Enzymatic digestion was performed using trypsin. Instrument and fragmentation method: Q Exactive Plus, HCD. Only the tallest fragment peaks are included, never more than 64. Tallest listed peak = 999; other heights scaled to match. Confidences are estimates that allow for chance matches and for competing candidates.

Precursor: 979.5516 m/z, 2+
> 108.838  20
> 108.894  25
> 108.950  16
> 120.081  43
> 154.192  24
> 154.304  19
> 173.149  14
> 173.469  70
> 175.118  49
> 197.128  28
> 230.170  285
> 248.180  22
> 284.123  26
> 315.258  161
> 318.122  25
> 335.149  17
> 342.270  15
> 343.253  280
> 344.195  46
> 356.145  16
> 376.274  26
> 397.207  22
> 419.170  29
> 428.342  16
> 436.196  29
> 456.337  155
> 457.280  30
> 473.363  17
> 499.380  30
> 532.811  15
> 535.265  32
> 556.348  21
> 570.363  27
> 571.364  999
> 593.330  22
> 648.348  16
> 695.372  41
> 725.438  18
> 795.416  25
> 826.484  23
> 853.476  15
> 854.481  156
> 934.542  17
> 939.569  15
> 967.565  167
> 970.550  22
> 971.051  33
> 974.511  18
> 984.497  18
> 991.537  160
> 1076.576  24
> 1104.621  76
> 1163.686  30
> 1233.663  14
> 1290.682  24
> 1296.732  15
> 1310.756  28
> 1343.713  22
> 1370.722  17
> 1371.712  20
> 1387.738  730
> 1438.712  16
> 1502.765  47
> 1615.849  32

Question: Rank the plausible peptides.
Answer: (tmt)-ILDPGEIPVFIVTC(cam)R - confident, 99%

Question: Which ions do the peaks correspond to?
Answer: 175.118 y1+ | 335.149 y2+ | 436.196 y3+ | 535.265 y4+ | 648.348 y5+ | 795.416 y6+ | 991.537 y8+ | 1104.621 y9+ | 1233.663 y10+ | 1290.682 y11+ | 1387.738 y12+ | 1502.765 y13+ | 1615.849 y14+ | 343.253 b1+ | 456.337 b2+ | 571.364 b3+ | 725.438 b5+ | 854.481 b6+ | 967.565 b7+ | 1163.686 b9+ | 1310.756 b10+ | 318.122 y2-NH3+ | 419.170 y3-NH3+ | 974.511 y8-NH3+ | 1370.722 y12-NH3+ | 315.258 a1+ | 428.342 a2+ | 826.484 a6+ | 939.569 a7+ | 970.550 prec-H2O++ | 197.128 int PV | 284.123 int PGE | 344.195 int PVF | 397.207 int PGEI | 457.280 int IPVF | 556.348 int PVFIV | 593.330 int PGEIPV | 120.081 Imm-F | 230.170 tag ion | 971.051 prec-H2O++ isotope

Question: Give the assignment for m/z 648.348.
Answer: What appears at m/z 648.348 is y5+, namely the last 5 residues (IVTCR), charge 1+.

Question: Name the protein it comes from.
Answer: Mitochondrial import inner membrane translocase subunit TIM44 (CTHT_0056450, G0SC98, Chaetomium thermophilum), residues 448 to 462.

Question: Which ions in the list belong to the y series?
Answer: y1, y2, y3, y4, y5, y6, y8, y9, y10, y11, y12, y13 and y14.